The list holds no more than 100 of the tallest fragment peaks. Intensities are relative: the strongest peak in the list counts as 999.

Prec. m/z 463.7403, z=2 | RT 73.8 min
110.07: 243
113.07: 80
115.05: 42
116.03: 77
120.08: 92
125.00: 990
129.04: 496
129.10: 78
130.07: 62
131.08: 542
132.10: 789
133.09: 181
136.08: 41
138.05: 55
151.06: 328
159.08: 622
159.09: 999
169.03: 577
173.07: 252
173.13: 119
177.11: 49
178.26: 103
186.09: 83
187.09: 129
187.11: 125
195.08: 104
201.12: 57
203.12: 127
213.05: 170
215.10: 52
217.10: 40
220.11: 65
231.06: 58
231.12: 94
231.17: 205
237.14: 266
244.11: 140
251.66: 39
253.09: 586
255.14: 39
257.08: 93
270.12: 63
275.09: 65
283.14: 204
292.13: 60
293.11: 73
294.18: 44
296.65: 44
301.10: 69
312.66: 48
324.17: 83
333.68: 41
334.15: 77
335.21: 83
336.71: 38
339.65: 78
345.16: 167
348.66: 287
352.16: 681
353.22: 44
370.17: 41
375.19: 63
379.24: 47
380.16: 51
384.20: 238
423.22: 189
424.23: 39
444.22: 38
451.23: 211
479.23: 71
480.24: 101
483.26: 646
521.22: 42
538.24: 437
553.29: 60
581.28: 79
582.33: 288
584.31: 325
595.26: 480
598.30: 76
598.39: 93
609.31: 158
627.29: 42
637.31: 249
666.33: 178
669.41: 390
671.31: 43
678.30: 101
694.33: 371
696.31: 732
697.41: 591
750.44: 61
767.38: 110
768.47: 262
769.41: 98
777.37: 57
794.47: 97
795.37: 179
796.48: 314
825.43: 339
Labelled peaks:
mz,ion
110.07,Imm-H
131.08,a2
132.10,y1
159.08,b2
159.09,Imm-W
231.17,y2
339.65,b6-H2O^2
345.16,b3
348.66,b6^2
352.16,VHD internal
444.22,b4
451.23,VHDV internal
480.24,GWVH internal
483.26,y4
538.24,WVHD internal
553.29,a5
581.28,b5
582.33,y5
678.30,b6-H2O
696.31,b6
777.37,b7-H2O
825.43,y7
Likeliest peptide: TGWVHDVL, 99%
Modified residues: none | Calculated monoisotopic mass: 925.4658 Da | Matched intensity: 39% | Measured neutral mass: 925.466 Da

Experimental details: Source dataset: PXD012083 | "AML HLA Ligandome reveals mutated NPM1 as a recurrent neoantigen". The sample analysed here came from Homo sapiens. Sample conditions: clinical group: acute myeloid leukemia; extract: HLA-bound peptides (immunoprecipitation). Protease: none. Frag. method: HCD.